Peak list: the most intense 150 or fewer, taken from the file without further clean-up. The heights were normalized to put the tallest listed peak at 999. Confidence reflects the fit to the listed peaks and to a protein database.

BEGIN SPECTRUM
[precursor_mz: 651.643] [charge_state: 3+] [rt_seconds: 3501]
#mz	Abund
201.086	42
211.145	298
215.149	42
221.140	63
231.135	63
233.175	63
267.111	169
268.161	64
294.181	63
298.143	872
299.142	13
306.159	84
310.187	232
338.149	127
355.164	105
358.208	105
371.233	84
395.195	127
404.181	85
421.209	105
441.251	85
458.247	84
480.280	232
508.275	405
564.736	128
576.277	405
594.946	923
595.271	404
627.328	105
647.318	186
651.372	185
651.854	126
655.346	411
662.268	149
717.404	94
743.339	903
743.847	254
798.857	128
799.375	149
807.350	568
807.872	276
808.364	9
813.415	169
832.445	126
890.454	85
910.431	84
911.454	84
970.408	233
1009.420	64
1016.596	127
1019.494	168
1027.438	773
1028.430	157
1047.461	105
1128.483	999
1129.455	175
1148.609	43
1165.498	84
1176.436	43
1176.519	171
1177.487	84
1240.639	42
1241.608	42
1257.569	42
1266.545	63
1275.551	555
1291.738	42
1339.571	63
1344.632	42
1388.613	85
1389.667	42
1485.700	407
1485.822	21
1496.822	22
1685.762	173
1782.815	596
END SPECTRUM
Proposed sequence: GIPAEPLFTGYC(+57.02)AHEYK
Match probability: 0.99
Chemical formula: C90H129N21O26S
Calculated mass: 1951.9138 Da
Explained intensity: 63%
Cleavages seen: 12 of 16
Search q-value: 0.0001
Neutral mass: 1951.907 Da
Order taken from the database: G1-I2, H14-K17
Peaks accounted for: AE internal (201.086) | IP internal (211.145) | HE internal (267.111) | b3 (268.161) | AHE internal (338.149) | PAEP internal (395.195) | y6++ (404.181) | y3-H2O (421.209) | PAEPL internal (508.275) | y9++ (564.736) | y4 (576.277) | y15+++ (594.946) | y5 (647.318) | PAEPLF internal (655.346) | y12++ (743.339) | y12++ isotope (743.847) | y13-H2O++ (798.857) | y6 (807.350) | y13++ (807.872) | y7 (970.408) | y8-H2O (1009.420) | y8 (1027.438) | y9 (1128.483) | y10 (1275.551) | y11 (1388.613) | y12 (1485.700) | y14 (1685.762) | y15 (1782.815)

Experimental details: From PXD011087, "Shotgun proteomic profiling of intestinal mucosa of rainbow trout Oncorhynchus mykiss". Species of origin: Oncorhynchus mykiss. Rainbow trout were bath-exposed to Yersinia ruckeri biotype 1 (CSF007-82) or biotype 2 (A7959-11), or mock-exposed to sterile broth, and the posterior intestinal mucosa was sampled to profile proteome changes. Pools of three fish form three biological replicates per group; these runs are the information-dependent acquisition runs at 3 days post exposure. The sample: material: posterior intestinal mucosa; treatment: Yersinia ruckeri biotype 1 (CSF007-82) bath exposure; time: 3 days post exposure; extract: FASP tryptic digest. The digesting enzyme was trypsin. The peptides were measured on TripleTOF 5600.